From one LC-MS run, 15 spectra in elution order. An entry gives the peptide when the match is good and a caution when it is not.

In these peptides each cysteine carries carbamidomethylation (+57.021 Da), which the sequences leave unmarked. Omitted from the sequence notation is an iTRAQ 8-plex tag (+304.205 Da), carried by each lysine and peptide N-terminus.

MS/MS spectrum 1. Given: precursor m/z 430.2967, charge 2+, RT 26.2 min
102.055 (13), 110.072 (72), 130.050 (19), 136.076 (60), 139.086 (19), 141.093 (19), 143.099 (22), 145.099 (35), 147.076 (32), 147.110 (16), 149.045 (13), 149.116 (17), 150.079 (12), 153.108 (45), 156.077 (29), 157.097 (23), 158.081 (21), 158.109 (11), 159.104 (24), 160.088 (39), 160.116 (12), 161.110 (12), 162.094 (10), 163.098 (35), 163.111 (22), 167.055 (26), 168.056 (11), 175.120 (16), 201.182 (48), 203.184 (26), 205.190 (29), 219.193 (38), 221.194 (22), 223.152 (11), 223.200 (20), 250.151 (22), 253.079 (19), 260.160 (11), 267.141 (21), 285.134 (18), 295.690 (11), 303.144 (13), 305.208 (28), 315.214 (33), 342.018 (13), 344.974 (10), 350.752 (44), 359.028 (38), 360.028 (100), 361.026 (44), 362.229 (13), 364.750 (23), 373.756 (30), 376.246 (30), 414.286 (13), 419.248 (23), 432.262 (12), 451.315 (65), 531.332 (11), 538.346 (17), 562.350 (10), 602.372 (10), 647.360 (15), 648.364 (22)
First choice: no reliable match
Measured neutral mass: 858.579 Da

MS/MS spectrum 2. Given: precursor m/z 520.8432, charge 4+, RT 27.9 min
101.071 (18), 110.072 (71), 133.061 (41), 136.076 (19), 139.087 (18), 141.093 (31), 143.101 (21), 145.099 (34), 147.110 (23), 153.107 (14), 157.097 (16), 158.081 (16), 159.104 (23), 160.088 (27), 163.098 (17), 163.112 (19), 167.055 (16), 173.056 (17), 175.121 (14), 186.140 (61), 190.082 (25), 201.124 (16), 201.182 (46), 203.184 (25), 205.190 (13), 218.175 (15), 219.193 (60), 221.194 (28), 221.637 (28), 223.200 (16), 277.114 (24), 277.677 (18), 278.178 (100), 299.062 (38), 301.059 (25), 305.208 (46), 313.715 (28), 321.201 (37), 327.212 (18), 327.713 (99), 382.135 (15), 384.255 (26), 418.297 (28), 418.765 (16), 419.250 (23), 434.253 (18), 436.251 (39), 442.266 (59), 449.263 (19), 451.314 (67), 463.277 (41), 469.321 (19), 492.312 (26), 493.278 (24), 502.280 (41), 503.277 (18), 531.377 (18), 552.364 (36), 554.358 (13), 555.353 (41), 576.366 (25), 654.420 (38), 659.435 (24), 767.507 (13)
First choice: not identified
Measured neutral mass: 2079.344 Da

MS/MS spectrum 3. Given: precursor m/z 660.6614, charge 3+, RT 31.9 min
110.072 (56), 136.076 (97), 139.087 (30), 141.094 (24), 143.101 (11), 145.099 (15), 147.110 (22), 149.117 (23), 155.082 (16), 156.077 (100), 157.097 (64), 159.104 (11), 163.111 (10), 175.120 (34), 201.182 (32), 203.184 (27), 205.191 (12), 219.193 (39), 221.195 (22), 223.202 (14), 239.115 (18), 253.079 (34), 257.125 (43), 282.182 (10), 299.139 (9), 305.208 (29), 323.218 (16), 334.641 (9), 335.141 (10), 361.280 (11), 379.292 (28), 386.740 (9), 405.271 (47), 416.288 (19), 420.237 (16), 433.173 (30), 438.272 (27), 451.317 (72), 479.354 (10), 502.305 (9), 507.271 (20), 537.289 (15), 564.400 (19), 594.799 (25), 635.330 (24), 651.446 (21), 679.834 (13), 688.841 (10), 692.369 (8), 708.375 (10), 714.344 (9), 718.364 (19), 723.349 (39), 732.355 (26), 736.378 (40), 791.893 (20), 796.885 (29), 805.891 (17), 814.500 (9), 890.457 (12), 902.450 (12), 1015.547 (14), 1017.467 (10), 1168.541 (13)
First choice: unassigned
Measured neutral mass: 1978.962 Da

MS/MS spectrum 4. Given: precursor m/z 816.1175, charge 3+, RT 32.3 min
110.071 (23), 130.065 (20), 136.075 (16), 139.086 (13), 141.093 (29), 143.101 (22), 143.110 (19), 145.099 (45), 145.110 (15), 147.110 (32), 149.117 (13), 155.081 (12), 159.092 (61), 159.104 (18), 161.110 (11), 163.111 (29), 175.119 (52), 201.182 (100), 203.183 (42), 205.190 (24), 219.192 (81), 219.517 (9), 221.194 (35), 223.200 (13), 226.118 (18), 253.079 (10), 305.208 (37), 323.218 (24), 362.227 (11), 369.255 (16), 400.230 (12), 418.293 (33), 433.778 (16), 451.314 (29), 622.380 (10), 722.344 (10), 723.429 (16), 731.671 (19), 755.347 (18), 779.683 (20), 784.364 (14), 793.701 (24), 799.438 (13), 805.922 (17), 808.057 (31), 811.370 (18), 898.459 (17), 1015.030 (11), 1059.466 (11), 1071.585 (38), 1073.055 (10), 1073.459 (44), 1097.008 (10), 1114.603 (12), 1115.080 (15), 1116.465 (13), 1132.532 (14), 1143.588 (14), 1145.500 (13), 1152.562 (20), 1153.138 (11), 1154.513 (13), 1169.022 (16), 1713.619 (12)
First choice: IEVSRPEYTSSGITGNK
Chance of being right: 0.60
Measured neutral mass: 2445.331 Da
Labelled peaks: {"451.314": "y1", "622.380": "y3", "723.429": "y4", "1015.030": "y16 2+", "418.293": "b1", "805.922": "b12 2+", "136.075": "immonium Y"}

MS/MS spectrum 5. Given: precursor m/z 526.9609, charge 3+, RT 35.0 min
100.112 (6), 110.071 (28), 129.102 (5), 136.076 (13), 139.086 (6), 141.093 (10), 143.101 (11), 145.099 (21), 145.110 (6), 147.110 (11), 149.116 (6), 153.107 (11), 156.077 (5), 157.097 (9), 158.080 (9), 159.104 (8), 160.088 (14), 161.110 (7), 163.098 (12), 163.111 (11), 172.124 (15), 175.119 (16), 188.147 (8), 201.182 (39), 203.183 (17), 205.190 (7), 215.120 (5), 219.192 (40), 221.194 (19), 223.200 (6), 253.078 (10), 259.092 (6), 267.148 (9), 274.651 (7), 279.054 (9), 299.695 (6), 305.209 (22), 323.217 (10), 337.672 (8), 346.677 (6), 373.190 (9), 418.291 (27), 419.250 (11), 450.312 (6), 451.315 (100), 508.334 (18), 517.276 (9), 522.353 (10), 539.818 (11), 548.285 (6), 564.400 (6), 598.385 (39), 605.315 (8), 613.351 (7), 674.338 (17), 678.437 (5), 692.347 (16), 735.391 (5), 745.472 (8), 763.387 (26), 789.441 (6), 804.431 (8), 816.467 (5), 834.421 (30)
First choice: NEGSAAFFK
Chance of being right: 0.95
Elemental formula: C58[13C]14H111N17[15N]2O20
Calculated mass: 1577.8663 Da
Intensity explained: 32%
Measured neutral mass: 1577.861 Da
Residues the ladder does not order: E2-G3
Labelled peaks: {"451.315": "y1", "598.385": "y2", "299.695": "y2 2+", "419.250": "b1", "605.315": "b3", "692.347": "b4", "763.387": "b5", "834.421": "b6", "674.338": "b4-H2O", "735.391": "a5", "305.209": "tag ion"}

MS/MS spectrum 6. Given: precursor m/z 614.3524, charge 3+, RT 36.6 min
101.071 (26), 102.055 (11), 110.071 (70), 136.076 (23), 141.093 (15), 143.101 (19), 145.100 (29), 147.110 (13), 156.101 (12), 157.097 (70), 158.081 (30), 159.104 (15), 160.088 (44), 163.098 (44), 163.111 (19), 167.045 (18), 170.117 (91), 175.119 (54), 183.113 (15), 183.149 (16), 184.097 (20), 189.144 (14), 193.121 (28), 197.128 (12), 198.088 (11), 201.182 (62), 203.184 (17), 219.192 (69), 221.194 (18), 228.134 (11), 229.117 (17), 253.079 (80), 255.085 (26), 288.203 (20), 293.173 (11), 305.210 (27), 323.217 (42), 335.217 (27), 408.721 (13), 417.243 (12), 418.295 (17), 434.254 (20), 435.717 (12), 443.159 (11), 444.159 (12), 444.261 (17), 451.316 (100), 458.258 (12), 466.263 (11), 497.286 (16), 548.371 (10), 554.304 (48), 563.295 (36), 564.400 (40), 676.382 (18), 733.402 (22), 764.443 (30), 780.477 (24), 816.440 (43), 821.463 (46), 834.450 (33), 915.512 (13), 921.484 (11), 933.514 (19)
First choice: EELGTVQSELK
Chance of being right: 0.99
Elemental formula: C66[13C]14H137N19[15N]2O27
Calculated mass: 1840.0403 Da
Intensity explained: 24%
Measured neutral mass: 1840.035 Da
Residues the ladder does not order: S8-E9
Labelled peaks: {"451.316": "y1", "564.400": "y2", "780.477": "y4", "434.254": "b1", "563.295": "b2", "676.382": "b3", "733.402": "b4", "834.450": "b5", "933.514": "b6", "816.440": "b5-H2O", "915.512": "b6-H2O", "101.071": "immonium Q", "102.055": "immonium E", "305.210": "tag ion"}

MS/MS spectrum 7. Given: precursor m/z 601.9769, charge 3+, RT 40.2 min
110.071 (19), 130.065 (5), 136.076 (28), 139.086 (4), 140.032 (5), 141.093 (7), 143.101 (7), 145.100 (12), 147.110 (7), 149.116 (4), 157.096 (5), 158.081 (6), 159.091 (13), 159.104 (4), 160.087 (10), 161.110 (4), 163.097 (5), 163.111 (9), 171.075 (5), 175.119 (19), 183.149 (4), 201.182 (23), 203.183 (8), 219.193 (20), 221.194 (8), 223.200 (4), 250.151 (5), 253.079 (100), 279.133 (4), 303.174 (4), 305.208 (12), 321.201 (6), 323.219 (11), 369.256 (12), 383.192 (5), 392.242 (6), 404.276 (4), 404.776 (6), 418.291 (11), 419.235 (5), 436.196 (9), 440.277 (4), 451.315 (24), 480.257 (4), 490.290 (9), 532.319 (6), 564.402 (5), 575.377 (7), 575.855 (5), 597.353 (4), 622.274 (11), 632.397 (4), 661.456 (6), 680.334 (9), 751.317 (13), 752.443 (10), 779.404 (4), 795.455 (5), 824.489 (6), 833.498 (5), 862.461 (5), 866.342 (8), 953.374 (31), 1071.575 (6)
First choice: SPSASGAYVAEAFSR
Chance of being right: 0.85
Elemental formula: C72[13C]7H122N21[15N]O26
Calculated mass: 1802.9106 Da
Intensity explained: 12%
Measured neutral mass: 1802.909 Da
Residues the ladder does not order: P2-A7, A10-E11, A12-S14
Labelled peaks: {"175.119": "y1", "480.257": "y4", "680.334": "y6", "779.404": "y7", "392.242": "b1", "862.461": "b7", "136.076": "immonium Y"}

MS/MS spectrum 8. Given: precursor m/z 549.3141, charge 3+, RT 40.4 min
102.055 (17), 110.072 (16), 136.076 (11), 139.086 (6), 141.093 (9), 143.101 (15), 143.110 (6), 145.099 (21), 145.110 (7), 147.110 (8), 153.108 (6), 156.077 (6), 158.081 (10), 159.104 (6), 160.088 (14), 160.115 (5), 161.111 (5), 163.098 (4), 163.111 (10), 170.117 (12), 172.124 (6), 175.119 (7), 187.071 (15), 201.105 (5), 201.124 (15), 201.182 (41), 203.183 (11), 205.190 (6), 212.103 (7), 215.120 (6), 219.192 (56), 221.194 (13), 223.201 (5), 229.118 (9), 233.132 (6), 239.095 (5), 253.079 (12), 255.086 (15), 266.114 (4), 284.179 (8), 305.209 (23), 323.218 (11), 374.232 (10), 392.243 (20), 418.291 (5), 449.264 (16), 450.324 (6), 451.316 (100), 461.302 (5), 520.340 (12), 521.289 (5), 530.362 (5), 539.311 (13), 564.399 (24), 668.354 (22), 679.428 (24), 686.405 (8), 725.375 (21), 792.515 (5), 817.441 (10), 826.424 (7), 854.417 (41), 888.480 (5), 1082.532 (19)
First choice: GEPHEIDLK
Chance of being right: 0.60
Measured neutral mass: 1644.920 Da
Labelled peaks: {"451.316": "y1", "564.399": "y2", "679.428": "y3", "792.515": "y4", "725.375": "b4", "854.417": "b5", "1082.532": "b7", "521.289": "y6-NH3 2+", "102.055": "immonium E", "110.072": "immonium H", "305.209": "tag ion"}

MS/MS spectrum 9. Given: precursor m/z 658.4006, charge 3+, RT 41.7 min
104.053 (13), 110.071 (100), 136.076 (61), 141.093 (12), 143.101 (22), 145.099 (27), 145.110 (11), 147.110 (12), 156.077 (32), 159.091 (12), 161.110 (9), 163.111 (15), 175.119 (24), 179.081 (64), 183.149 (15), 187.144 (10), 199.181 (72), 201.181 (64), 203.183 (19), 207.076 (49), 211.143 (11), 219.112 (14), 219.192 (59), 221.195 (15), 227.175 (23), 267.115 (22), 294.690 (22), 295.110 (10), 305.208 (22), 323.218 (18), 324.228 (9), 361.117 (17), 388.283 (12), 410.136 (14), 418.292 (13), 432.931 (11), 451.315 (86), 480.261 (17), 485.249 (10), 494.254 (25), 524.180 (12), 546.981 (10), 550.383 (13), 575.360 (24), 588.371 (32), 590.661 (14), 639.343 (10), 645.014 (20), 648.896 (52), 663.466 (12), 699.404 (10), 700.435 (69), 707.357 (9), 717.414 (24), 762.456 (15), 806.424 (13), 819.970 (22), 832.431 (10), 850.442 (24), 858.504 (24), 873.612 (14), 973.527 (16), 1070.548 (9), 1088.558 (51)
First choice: LSEESHIPIIVK
Chance of being right: 0.90
Elemental formula: C76[13C]14H153N21[15N]2O25
Calculated mass: 1972.1818 Da
Intensity explained: 20%
Measured neutral mass: 1972.180 Da
Residues the ladder does not order: S2-S5, I7-I9
Labelled peaks: {"451.315": "y1", "550.383": "y2", "663.466": "y3", "418.292": "b1", "850.442": "b5", "494.254": "b6 2+", "832.431": "b5-H2O", "485.249": "b6-H2O 2+", "110.071": "immonium H", "305.208": "tag ion"}

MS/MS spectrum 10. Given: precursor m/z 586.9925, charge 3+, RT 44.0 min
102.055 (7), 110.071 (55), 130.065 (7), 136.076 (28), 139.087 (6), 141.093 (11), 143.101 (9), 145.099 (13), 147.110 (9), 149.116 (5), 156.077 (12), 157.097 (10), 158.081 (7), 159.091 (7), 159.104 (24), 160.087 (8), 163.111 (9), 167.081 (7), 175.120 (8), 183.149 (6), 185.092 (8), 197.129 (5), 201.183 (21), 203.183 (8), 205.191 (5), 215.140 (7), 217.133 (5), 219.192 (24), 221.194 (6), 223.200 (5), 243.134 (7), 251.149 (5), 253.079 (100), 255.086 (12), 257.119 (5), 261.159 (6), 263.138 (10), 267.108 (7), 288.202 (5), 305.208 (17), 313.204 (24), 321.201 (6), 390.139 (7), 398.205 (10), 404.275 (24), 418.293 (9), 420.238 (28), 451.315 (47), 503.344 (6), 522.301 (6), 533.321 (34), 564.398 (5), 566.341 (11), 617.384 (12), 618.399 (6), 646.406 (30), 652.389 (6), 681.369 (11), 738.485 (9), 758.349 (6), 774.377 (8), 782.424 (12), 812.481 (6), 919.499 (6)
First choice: DLLPSFTDDK
Chance of being right: 0.95
Elemental formula: C65[13C]14H127N17[15N]2O25
Calculated mass: 1757.9661 Da
Intensity explained: 21%
Measured neutral mass: 1757.956 Da
Residues the ladder does not order: P4-F6
Labelled peaks: {"451.315": "y1", "566.341": "y2", "681.369": "y3", "782.424": "y4", "420.238": "b1", "533.321": "b2", "646.406": "b3", "812.481": "b5-H2O"}

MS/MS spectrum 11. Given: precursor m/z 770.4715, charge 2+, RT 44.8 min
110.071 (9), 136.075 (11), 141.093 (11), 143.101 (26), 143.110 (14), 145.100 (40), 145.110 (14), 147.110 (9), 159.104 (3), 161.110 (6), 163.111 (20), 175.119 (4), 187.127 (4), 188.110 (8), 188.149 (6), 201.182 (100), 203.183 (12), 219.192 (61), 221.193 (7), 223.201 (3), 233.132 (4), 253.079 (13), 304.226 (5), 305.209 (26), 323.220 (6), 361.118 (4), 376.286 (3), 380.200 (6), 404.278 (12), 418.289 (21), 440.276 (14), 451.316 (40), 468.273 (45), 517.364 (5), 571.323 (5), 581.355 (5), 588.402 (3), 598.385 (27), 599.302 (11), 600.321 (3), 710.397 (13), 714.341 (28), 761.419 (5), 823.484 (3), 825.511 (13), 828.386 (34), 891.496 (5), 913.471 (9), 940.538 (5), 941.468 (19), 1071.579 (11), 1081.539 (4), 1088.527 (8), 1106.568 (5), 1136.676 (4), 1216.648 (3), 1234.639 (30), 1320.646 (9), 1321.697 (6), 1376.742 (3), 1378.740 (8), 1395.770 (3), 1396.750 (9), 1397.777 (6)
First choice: VLAGMDVVK
Chance of being right: 0.55
Measured neutral mass: 1538.928 Da
Labelled peaks: {"451.316": "y1", "1136.676": "y8", "404.278": "b1", "517.364": "b2", "588.402": "b3", "891.496": "b6", "376.286": "a1"}
Looks chimeric with: YMDNIFK [z=2] - y2 598.385, b3 714.341, y4 825.511, b4 828.386, y5 940.538, b5 941.468, y6 1071.579

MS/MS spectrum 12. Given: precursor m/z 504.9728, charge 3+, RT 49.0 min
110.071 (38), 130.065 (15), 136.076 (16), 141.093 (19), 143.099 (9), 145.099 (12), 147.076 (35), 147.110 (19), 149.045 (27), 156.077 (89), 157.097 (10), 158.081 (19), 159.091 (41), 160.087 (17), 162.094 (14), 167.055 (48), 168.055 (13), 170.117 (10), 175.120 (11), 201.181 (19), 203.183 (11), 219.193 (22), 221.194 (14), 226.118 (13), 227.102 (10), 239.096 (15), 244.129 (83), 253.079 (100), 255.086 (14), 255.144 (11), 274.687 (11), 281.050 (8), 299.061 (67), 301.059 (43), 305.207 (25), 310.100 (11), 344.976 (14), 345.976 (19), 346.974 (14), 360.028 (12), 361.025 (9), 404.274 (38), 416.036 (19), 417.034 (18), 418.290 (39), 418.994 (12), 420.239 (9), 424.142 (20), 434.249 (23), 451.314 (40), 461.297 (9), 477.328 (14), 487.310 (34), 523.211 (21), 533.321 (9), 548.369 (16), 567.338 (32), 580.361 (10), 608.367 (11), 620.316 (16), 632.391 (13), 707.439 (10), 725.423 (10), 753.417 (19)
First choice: DLVWFPK
Chance of being right: 0.25
Measured neutral mass: 1511.897 Da
Labelled peaks: {"451.314": "y1", "548.369": "y2", "274.687": "y2 2+", "420.239": "b1", "533.321": "b2", "632.391": "b3", "159.091": "immonium W"}

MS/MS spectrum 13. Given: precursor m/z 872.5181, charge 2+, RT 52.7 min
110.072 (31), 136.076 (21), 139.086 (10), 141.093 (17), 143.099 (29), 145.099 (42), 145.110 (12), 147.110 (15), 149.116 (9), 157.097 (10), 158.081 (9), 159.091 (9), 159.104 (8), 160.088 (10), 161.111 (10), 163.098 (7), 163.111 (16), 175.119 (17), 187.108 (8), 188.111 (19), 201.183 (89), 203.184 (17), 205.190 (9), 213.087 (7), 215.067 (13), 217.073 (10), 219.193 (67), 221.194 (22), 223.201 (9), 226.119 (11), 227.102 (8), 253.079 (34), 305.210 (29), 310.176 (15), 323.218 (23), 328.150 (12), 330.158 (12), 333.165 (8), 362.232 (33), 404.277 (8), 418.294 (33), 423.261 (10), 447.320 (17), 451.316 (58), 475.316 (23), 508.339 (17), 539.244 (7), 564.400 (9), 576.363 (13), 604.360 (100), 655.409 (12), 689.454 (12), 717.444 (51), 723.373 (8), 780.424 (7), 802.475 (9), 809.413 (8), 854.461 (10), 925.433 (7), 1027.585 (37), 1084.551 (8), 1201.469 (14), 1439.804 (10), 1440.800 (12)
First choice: GLEIPQFFGK
Chance of being right: 0.99
Elemental formula: C69[13C]14H130N18[15N]2O20
Calculated mass: 1743.0181 Da
Intensity explained: 32%
Measured neutral mass: 1743.022 Da
Residues the ladder does not order: P5-Q6
Labelled peaks: {"451.316": "y1", "508.339": "y2", "655.409": "y3", "802.475": "y4", "1027.585": "y6", "362.232": "b1", "475.316": "b2", "604.360": "b3", "717.444": "b4", "447.320": "a2", "576.363": "a3", "305.210": "tag ion"}

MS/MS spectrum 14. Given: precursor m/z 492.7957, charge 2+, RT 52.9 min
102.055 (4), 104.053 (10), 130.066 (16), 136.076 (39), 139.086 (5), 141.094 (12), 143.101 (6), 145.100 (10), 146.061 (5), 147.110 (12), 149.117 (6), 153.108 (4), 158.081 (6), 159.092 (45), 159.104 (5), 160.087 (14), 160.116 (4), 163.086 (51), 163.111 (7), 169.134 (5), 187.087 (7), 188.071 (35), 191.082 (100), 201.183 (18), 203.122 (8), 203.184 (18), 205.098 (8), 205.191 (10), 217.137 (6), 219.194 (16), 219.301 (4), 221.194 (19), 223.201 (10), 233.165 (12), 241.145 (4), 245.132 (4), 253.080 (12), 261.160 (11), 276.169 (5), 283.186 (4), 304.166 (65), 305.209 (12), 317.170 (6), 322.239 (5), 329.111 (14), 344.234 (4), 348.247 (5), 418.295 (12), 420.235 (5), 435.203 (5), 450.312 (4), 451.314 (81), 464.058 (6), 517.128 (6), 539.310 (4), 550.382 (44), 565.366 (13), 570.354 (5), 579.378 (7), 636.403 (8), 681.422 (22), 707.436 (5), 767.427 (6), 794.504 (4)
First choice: no peptide assigned
Measured neutral mass: 983.577 Da

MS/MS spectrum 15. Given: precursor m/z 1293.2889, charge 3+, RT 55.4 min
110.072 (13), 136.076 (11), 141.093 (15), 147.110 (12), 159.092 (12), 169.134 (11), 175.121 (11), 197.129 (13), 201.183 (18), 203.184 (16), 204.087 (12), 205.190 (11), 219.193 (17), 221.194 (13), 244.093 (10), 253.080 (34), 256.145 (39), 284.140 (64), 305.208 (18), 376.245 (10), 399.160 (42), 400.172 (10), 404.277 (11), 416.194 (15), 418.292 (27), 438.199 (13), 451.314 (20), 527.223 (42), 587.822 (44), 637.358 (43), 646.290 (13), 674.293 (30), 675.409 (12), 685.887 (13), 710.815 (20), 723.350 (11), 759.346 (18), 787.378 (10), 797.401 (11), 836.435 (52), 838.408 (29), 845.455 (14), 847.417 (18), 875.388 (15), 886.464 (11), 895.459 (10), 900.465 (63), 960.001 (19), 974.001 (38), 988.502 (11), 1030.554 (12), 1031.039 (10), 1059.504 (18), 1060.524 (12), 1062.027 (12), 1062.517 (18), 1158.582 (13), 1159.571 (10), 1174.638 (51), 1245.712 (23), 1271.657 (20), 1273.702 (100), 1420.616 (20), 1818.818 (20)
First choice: VRDELAGEVPWDQFIPPEDIEGHLACSNPWP
Chance of being right: 0.90
Elemental formula: C168[13C]7H257N44[15N]O53S
Calculated mass: 3876.8724 Da
Intensity explained: 46%
Measured neutral mass: 3876.845 Da
Residues the ladder does not order: R2-D3, E4-E8, W11-D12, P16-P31
Labelled peaks: {"1818.818": "y16", "404.277": "b1", "675.409": "b3", "1174.638": "b8", "587.822": "b8 2+", "1273.702": "b9", "637.358": "b9 2+", "685.887": "b10 2+", "836.435": "b12 2+", "900.465": "b13 2+", "974.001": "b14 2+", "284.140": "y2-H2O", "1245.712": "a9", "527.223": "PWDQ internal", "674.293": "PWDQF internal", "787.378": "PWDQFI internal", "110.072": "immonium H", "159.092": "immonium W"}

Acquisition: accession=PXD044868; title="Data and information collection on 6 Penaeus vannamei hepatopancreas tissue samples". The sample was obtained from Penaeus vannamei. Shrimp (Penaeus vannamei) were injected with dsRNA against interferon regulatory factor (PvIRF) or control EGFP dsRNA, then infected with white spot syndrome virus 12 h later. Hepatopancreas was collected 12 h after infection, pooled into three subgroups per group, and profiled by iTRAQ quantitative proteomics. Experimental condition: material: hepatopancreas; treatment: white spot syndrome virus infection; time: 12 h post infection. Proteolytic enzyme: trypsin. Note that the instrument was Q Exactive HF.